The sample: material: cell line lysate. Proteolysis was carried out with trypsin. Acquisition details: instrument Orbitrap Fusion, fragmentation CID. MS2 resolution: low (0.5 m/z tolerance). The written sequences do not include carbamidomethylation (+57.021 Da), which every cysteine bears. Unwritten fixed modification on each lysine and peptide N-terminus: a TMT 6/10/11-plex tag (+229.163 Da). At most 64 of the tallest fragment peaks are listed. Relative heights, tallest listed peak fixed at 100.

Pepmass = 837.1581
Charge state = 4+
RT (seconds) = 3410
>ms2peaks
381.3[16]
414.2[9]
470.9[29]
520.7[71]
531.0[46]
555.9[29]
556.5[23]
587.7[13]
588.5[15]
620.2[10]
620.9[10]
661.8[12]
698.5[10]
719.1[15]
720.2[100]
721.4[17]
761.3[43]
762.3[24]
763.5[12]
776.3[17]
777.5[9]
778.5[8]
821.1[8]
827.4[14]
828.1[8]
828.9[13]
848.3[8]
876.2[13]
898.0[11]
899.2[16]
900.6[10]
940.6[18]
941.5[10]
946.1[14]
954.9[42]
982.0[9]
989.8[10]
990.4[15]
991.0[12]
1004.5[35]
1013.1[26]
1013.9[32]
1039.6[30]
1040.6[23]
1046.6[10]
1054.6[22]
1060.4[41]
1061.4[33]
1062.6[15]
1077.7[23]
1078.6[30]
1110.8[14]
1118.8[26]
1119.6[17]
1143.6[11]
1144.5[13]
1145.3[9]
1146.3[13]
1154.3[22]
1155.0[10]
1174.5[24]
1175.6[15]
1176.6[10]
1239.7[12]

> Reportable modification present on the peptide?
Modifications to report: none.

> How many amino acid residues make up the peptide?
The peptide has 27 residues.

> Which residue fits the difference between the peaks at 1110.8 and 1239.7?
The match is glutamate (E): gap 128.9, residue mass 129.0.

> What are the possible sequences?
QQLVELVAEQADLEQTFNPSDPDCVDR, confident, 99%

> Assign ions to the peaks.
381.3 = y6++, 531.0 = y9++, 587.7 = y10++, 698.5 = b4, 761.3 = y6, 762.3 = y6 isotope, 776.3 = y13++, 827.4 = b5, 876.2 = y7, 940.6 = b6, 941.5 = b6 isotope, 954.9 = y16++, 1013.1 = b16++, 1039.6 = b7, 1040.6 = b7 isotope, 1060.4 = y9, 1061.4 = y9 isotope, 1077.7 = b17-H2O++, 1110.8 = b8, 1118.8 = y19++, 1143.6 = b18++, 1154.3 = y20++, 1174.5 = y10, 1175.6 = y10 isotope, 1239.7 = b9